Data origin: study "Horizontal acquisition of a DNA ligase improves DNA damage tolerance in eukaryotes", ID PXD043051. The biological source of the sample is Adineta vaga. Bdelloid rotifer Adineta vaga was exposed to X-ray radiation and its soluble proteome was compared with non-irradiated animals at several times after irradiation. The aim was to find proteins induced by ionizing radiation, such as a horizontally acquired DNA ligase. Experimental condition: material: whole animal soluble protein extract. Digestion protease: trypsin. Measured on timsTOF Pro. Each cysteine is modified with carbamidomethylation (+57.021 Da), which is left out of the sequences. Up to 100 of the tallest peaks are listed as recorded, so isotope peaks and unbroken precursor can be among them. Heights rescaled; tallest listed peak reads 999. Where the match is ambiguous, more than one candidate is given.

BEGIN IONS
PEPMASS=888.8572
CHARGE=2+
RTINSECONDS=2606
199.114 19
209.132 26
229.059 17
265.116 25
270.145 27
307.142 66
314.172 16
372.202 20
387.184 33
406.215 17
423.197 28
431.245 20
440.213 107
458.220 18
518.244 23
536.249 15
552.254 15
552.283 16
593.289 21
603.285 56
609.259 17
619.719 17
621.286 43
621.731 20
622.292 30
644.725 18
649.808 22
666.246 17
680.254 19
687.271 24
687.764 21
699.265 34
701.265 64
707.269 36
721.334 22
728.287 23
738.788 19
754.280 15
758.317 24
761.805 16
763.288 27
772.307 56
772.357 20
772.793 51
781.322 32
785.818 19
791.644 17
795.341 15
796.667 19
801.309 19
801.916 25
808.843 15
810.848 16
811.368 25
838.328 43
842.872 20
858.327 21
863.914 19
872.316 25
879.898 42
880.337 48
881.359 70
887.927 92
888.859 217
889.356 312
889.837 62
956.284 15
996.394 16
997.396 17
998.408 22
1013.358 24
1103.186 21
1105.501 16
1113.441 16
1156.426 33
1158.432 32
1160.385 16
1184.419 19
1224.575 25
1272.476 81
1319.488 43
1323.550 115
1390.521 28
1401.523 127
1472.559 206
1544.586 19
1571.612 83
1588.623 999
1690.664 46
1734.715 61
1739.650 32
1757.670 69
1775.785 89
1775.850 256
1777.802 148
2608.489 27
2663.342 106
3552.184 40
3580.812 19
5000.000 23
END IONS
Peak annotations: 307.142 = y2 +CK; 406.215 = y3 +V; 721.334 = y5 +WE; 881.359 = y6 +C; 996.394 = y7 +D; 1156.426 = y8 +C; 1319.488 = y9 +Y; 1390.521 = y10 +A; 1588.623 = y12 +PT; 838.328 = y13^2 +S; 387.184 = b4; 458.220 = b5 +A; 621.286 = b6 +Y; 781.322 = b7 +C; 1571.612 = y12-17; 785.818 = y12-18^2; 440.213 = b5-18; 603.285 = b6-18; 593.289 = a6; 880.337 = precursor-17^2; 888.859 = precursor^2; 270.145 = internal-PTA; 622.292 = b6+i; 889.356 = precursor^2+i; 997.396 = y7+i
Plausible peptides: {"TSPTAYCDCWEVCK": "very strong, 99%"}
Modifications: only the fixed ones
Elemental formula: C74H109N19O26S3
Calculated monoisotopic mass: 1775.6953 Da
Precursor mass error: +2.5 ppm
Explained intensity: 45%
Precursor neutral mass: 1775.700 Da